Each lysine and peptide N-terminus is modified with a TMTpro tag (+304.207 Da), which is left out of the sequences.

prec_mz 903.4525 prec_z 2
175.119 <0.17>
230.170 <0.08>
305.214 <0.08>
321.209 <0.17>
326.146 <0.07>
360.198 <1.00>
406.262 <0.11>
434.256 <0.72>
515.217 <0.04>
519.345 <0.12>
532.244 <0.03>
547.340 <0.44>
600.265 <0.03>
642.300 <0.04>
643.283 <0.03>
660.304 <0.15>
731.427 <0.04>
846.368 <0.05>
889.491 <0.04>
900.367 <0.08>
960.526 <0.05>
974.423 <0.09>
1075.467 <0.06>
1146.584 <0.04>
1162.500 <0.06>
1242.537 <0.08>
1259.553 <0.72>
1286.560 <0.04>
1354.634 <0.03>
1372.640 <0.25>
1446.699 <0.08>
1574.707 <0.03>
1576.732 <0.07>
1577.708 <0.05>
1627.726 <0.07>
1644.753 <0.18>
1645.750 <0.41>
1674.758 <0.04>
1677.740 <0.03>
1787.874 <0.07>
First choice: ELPSTGAGEQGDGQR, probability 99%
PTMs: only the fixed ones; Formula: C67[13C]7H121N21[15N]2O29; Monoisotopic mass: 1804.8876 Da; Explained intensity: 77%; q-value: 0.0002; Source protein: Isoform 2 of Cadherin-related family member 5 (Cdhr5, Q8VHF2-2); Protein positions: 458-472; Protein's organism: Mus musculus; Residues whose order the peaks leave open: G8-E9, G11-D12, G13-Q14
Assignments:
175.119	y1
305.214	intact tag
360.198	y3
406.262	a1
434.256	b1
515.217	y5-NH3
519.345	a2
532.244	y5
547.340	b2
642.300	y6-H2O
643.283	y6-NH3
660.304	y6
731.427	b4
846.368	y8
889.491	b6
900.367	y9-NH3
960.526	b7
974.423	y10
1075.467	y11
1146.584	b9
1162.500	y12
1242.537	y13-NH3
1259.553	y13
1354.634	y14-H2O
1372.640	y14
1446.699	b12

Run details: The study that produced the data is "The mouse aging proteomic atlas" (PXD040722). Organism(s): Mus musculus. Protease used: trypsin. The instrument used was Orbitrap Fusion Lumos.